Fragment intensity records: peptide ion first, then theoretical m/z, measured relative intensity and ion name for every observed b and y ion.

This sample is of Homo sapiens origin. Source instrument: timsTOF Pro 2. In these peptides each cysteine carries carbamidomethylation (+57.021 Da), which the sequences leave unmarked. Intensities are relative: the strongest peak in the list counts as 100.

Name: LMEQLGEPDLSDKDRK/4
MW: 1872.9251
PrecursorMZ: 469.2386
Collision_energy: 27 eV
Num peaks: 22
245.13 3 b2
303.21 5 y2
331.19 6 y5²⁺
374.17 11 b3
374.70 8 y6²⁺
418.24 15 y3
431.24 19 y7²⁺
488.76 17 y8²⁺
502.23 32 b4
537.28 100 y9²⁺
546.34 13 y4
601.80 8 y10²⁺
615.32 6 b5
630.31 27 y11²⁺
661.36 12 y5
672.34 7 b6
686.86 10 y12²⁺
748.39 33 y6
801.38 4 b7
861.48 11 y7
976.51 11 y8
1073.56 6 y9

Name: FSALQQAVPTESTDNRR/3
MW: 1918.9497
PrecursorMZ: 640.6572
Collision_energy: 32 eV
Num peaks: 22
235.11 13 b2
306.14 26 b3
419.23 16 b4
445.26 26 y3
489.73 13 y8²⁺
538.26 46 y9²⁺
547.29 15 b5
560.29 13 y4
587.79 30 y10²⁺
623.31 47 y11²⁺
675.35 8 b6
687.34 74 y12²⁺
746.38 9 b7
748.37 13 y6
751.37 100 y13²⁺
807.91 45 y14²⁺
843.43 65 y15²⁺
845.45 13 b8
877.41 21 y7
886.95 24 y16²⁺
1075.51 8 y9
1245.62 6 y11

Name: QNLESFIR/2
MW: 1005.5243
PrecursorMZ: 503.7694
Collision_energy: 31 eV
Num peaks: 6
435.27 100 y3
522.30 83 y4
572.27 36 b5
651.35 70 y5
764.43 26 y6
878.47 27 y7

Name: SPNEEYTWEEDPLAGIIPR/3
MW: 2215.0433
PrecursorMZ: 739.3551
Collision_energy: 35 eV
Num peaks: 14
272.17 64 y2
385.26 68 y3
418.77 86 y8²⁺
498.34 81 y4
555.36 53 y5
557.22 39 b5
626.40 100 y6
720.28 52 b6
739.48 95 y7
821.33 60 b7
836.54 40 y8
1007.41 14 b8
1080.60 56 y10
1265.50 9 b10

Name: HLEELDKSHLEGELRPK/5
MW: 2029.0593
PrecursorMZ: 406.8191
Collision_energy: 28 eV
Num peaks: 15
251.15 67 b2
255.12 96 b4²⁺
380.19 51 b3
400.27 50 y3
509.24 46 b4
513.35 83 y4
545.27 62 b9²⁺
583.32 60 y10²⁺
642.39 100 y5
647.37 58 y11²⁺
699.41 41 y6
704.88 78 y12²⁺
828.46 21 y7
941.54 29 y8
1078.60 22 y9

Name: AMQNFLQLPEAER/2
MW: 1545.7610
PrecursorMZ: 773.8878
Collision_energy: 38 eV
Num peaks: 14
331.14 29 b3
375.20 18 y3
445.19 50 b4
504.24 20 y4
592.25 27 b5
601.29 100 y5
705.34 21 b6
714.38 46 y6
842.44 33 y7
946.48 10 b8
955.52 45 y8
1102.59 31 y9
1216.63 19 y10
1344.69 13 y11

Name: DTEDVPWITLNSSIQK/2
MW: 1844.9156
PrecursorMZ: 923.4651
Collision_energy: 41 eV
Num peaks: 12
346.12 62 b3
461.15 62 b4
560.22 100 b5
562.32 30 y5
657.27 55 b6
676.36 36 y6
789.45 63 y7
890.49 46 y8
1003.58 29 y9
1189.66 32 y10
1286.71 44 y11
1629.85 53 y14

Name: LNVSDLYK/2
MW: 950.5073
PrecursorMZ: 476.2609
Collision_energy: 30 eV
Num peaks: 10
228.13 46 b2
310.18 27 y2
414.23 56 b4
423.26 30 y3
529.26 19 b5
538.29 33 y4
625.32 100 y5
724.39 41 y6
805.41 27 b7
838.43 26 y7

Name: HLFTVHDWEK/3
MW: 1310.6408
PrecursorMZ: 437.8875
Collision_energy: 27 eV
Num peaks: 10
251.15 69 b2
425.71 100 b7²⁺
462.23 29 y3
499.27 69 b4
577.26 36 y4
583.27 52 b9²⁺
587.80 72 y9²⁺
598.33 51 b5
714.32 55 y5
914.44 42 y7

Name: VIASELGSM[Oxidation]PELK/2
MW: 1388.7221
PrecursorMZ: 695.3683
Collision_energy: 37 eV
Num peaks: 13
213.16 52 b2
389.24 42 y3
486.29 99 y4
500.27 79 b5
613.36 43 b6
633.33 47 y5
720.36 51 y6
777.38 100 y7
890.47 60 y8
1001.50 48 b10
1019.51 32 y9
1106.54 47 y10
1177.58 55 y11

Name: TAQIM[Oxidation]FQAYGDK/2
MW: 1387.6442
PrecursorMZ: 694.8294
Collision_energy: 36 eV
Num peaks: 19
262.14 6 y2
301.15 42 b3
319.16 33 y3
414.23 32 b4
482.22 42 y4
553.26 57 y5
561.27 25 b5
681.32 38 y6
708.34 16 b6
828.39 99 y7
836.40 18 b7
907.43 6 b8
975.42 100 y8
1070.50 6 b9
1088.51 59 y9
1127.52 3 b10
1216.57 17 y10
1242.55 3 b11
1287.60 6 y11

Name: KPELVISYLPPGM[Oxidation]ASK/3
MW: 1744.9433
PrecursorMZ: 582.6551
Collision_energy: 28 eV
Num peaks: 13
352.18 67 y7²⁺
384.24 64 b7²⁺
465.77 61 b8²⁺
522.31 53 b9²⁺
567.35 53 b5
570.84 48 b10²⁺
606.29 40 y6
680.43 25 b6
703.34 100 y7
767.47 76 b7
816.43 26 y8
930.53 28 b8
1043.61 47 b9

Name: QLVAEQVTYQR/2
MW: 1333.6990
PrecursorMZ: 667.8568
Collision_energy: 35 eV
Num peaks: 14
242.15 24 b2
341.22 100 b3
412.26 54 b4
466.24 54 y3
541.30 39 b5
567.29 86 y4
666.36 69 y5
669.36 41 b6
768.43 24 b7
794.42 64 y6
869.47 21 b8
923.46 37 y7
994.50 48 y8
1093.56 36 y9